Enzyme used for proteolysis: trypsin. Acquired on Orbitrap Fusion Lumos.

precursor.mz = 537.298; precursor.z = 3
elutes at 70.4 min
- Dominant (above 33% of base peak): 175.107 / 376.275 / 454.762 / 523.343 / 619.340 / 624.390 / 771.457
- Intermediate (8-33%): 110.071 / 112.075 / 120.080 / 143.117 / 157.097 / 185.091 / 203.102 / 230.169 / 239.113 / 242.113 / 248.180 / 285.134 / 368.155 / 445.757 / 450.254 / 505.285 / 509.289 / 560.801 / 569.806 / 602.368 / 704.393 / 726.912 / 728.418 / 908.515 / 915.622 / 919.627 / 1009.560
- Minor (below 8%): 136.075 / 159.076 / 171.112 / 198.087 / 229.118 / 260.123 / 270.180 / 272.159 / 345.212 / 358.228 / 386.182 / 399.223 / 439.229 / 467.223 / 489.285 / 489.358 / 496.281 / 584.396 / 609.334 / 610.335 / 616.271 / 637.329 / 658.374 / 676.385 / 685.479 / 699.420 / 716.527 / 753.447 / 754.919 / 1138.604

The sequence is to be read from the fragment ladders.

Precursor m/z 537.298, charge 3+, neutral mass 1608.872 Da.

y ions in order from the C-terminus, measured from water plus a proton (19.018):
y1 376.275: +357.257 = K(+229.16)
y2 523.343: +147.068 = F
y3 624.390: +101.047 = T
y4 771.457: +147.067 = F
y5 908.515: +137.058 = H
y6 1009.560: +101.045 = T
y7 1138.604: +129.044 = E
What is left from the last y ion to MH+: 471.28 = a gap, left open

From a start of one proton (1.007), the b ions read from the N-terminal end:
b2 203.102: +202.095 = a gap that fits A + M, or T + T (order open)
b3 260.123: +57.021 = G

From b 260.123, y 1138.604 and the neutral mass: 212.16 = a gap that fits L/I + V (order open)

These singly charged ions give only part of the sequence: [gap 202.095]G[gap 212.16]ETHFTFK(tmt).

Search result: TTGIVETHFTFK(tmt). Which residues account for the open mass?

The gap of 202.095 is TT, calculated 202.095.
The gap of 212.16 is IV, calculated 212.152.
The peptide's calculated mass is 1608.871 Da.

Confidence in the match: almost certain, 99%
Fragment matches: 110.071 = Imm-H, 120.080 = Imm-F, 143.117 = internal-GI-CO, 159.076 = internal-TG, 171.112 = internal-GI, 175.107 = a2, 185.091 = b2-H2O, 203.102 = b2, 229.118 = internal-VE, 230.169 = cleaved tag, 239.113 = internal-TH, 242.113 = b3-H2O, 260.123 = b3, 270.180 = internal-GIV, 272.159 = internal-TGI, 285.134 = internal-HF, 368.155 = internal-ETH, 376.275 = y1, 386.182 = internal-THF, 399.223 = internal-GIVE, 445.757 = y5-H2O(2+), 454.762 = y5(2+), 467.223 = internal-VETH, 496.281 = y6-H2O(2+), 505.285 = y6(2+), 523.343 = y2, 560.801 = y7-H2O(2+), 569.806 = y7(2+), 610.335 = y8-H2O(2+), 619.340 = y8(2+), 624.390 = y3, 704.393 = y10(2+), 753.447 = y4-H2O, 754.919 = y11(2+), 771.457 = y4, 908.515 = y5, 1009.560 = y6, 1138.604 = y7